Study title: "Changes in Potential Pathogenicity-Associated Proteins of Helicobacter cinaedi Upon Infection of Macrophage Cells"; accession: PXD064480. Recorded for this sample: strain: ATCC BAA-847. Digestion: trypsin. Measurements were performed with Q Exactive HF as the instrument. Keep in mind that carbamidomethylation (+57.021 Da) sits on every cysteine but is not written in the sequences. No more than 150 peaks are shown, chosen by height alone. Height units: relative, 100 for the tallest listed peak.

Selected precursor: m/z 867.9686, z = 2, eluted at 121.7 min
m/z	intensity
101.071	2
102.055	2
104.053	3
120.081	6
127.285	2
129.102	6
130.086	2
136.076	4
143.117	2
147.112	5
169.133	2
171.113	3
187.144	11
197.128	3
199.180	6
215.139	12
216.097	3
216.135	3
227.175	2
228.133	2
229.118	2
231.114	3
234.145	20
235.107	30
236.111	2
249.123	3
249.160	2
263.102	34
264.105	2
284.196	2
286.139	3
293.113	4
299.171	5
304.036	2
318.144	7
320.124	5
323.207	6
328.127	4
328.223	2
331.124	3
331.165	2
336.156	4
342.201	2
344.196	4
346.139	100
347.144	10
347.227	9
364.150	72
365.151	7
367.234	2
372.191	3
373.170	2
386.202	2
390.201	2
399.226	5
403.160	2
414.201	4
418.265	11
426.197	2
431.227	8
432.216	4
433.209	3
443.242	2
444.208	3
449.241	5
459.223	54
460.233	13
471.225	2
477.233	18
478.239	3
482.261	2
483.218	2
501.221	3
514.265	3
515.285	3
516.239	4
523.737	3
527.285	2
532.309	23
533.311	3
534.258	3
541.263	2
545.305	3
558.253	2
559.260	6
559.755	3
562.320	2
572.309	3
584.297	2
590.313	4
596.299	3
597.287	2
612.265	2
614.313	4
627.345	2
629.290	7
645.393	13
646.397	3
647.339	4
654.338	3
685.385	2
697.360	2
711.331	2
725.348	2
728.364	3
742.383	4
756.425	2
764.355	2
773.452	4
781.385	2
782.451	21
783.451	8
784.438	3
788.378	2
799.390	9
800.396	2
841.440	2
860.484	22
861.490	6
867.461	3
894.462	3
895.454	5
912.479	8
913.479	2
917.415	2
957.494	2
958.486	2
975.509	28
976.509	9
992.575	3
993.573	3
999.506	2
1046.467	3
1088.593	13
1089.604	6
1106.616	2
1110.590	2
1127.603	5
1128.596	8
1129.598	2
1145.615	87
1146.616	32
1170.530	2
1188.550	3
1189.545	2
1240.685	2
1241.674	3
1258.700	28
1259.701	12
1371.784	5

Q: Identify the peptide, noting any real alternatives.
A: DFTLIGLDSQLNALSK
Chance of being right: 0.99

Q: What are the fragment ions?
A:
101.071	imm Q
120.081	imm F
129.102	y1-18
130.086	y1-17
143.117	internal IG-28
147.112	y1
171.113	internal IG
187.144	internal TL-28
197.128	internal TL-18
199.180	internal LI-28
215.139	internal TL
216.097	internal SQ
216.135	y2-18
227.175	internal LI
228.133	internal LN
229.118	internal LD
231.114	internal FT-18
234.145	y2
235.107	a2
236.111	a2 isotope
249.123	internal FT
263.102	b2
264.105	b2 isotope
284.196	internal LIG
299.171	internal LNA
328.223	internal TLI
331.124	internal DSQ
336.156	a3
346.139	b3-18
347.144	b3-18 isotope
347.227	y3
364.150	b3
365.151	b3 isotope
386.202	internal NALS
399.226	internal IGLD
418.265	y4
444.208	internal LDSQ
449.241	a4
459.223	b4-18
477.233	b4
478.239	b4 isotope
515.285	y5-17
532.309	y5
533.311	y5 isotope
562.320	a5
572.309	b5-18
590.313	b5
645.393	y6
646.397	y6 isotope
647.339	b6
756.425	y7-17
773.452	y7
860.484	y8
861.490	y8 isotope
957.494	y9-18
975.509	y9
976.509	y9 isotope
1088.593	y10
1089.604	y10 isotope
1127.603	y11-18
1128.596	y11-17
1129.598	y11-17 isotope
1145.615	y11
1146.616	y11 isotope
1240.685	y12-18
1241.674	y12-17
1258.700	y12
1259.701	y12 isotope
1371.784	y13
Likely interfering peptide: TPSSSVTQEEAAMLYEFMTTGVNPLPPKPESK, 4+, precursor 867.43. Ions: b3 286.139, b4 373.170, y6 685.385, b8 788.378, b9 917.415, y9 992.575, b10 1046.467, y10 1106.616